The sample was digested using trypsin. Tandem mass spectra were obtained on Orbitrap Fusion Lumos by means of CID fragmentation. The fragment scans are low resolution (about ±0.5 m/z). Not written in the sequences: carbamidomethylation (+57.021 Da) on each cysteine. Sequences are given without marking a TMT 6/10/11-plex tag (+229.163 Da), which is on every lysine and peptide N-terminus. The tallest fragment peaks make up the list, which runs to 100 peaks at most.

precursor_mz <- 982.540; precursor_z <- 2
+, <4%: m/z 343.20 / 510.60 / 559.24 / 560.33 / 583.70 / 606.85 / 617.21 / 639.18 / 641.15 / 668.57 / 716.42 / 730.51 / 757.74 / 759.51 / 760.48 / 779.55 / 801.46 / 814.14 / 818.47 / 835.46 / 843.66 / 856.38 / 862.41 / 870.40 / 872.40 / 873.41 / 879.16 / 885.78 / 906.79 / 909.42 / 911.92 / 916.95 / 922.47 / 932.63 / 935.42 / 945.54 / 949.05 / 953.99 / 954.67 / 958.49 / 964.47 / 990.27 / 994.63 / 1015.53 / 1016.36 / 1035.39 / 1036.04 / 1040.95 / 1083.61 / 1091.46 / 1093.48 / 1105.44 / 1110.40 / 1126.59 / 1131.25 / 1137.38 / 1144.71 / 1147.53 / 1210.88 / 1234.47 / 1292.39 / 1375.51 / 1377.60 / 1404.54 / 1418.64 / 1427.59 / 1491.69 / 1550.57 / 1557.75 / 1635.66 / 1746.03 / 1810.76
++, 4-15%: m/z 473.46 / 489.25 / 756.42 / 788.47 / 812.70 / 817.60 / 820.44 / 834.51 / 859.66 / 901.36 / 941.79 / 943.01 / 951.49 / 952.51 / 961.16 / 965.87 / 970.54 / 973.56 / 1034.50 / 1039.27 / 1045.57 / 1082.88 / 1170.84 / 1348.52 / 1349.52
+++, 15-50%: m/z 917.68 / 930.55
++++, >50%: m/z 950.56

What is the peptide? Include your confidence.
ISM(ox)QDVDLSLGSPK
Certainty: secure

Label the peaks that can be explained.
473.46  y2
560.33  y3
730.51  y5
817.60  y6
930.55  y7
1045.57  y8
1144.71  y9
820.44  b5
1034.50  b7
1234.47  b9
1491.69  b12
1126.59  y9-18
559.24  b3-18
901.36  b6-18
973.56  parent-18(2+)
818.47  y6 M+1
1035.39  b7 M+1

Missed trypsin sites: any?
Zero.

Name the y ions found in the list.
y2, y3, y5, y6, y7, y8 and y9.

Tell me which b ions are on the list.
b5, b7, b9 and b12.